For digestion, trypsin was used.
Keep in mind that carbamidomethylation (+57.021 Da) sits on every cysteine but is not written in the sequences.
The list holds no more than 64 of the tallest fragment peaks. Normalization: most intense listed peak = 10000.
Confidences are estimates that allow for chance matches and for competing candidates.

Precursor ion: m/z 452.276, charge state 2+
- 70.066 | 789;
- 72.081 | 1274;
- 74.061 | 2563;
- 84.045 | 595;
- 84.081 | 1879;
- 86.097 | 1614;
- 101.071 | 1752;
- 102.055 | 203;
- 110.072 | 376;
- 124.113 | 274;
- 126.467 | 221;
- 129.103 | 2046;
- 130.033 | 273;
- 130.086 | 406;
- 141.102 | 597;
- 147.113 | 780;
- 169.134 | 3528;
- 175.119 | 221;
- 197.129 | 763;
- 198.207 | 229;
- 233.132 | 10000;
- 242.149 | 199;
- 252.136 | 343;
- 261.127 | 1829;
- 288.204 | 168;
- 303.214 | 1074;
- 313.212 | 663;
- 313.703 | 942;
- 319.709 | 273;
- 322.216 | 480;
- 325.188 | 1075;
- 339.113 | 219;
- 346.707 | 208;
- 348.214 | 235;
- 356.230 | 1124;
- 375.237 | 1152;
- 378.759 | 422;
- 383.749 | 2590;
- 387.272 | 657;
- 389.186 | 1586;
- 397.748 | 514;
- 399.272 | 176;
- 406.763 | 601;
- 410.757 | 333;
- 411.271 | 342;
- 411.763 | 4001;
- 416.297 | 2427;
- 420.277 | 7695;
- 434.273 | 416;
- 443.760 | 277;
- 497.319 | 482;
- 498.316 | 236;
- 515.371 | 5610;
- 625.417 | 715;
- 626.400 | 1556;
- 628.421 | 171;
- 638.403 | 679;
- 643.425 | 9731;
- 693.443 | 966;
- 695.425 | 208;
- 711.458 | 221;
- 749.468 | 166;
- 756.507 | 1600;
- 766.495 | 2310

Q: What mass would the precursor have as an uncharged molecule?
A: 902.537 Da, calculated as (m/z − 1.00728) × 2.

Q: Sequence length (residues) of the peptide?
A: 7 amino acid residues.

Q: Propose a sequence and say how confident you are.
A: M[+15.9949]LQVLRK
Match confidence: 0.99
Close rivals: n/a

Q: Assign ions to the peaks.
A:
| m/z | ion |
|---|---|
| 147.113 | y1 |
| 303.214 | y2 |
| 416.297 | y3 |
| 515.371 | y4 |
| 643.425 | y5 |
| 322.216 | y5^2 |
| 756.507 | y6 |
| 378.759 | y6^2 |
| 261.127 | b2 |
| 389.186 | b3 |
| 129.103 | y1-18 |
| 130.086 | y1-17 |
| 399.272 | y3-17 |
| 626.400 | y5-17 |
| 313.703 | y5-17^2 |
| 197.129 | b2-64 |
| 325.188 | b3-64 |
| 693.443 | b6-64 |
| 233.132 | a2 |
| 420.277 | p-64^2 |
| 443.760 | p-17^2 |
| 242.149 | int LQ |
| 497.319 | int QVLR |
| 72.081 | imm(V) |
| 84.045 | imm(Q-17) |
| 84.081 | imm(K-17) |
| 86.097 | imm(L/I) |
| 101.071 | imm(Q) |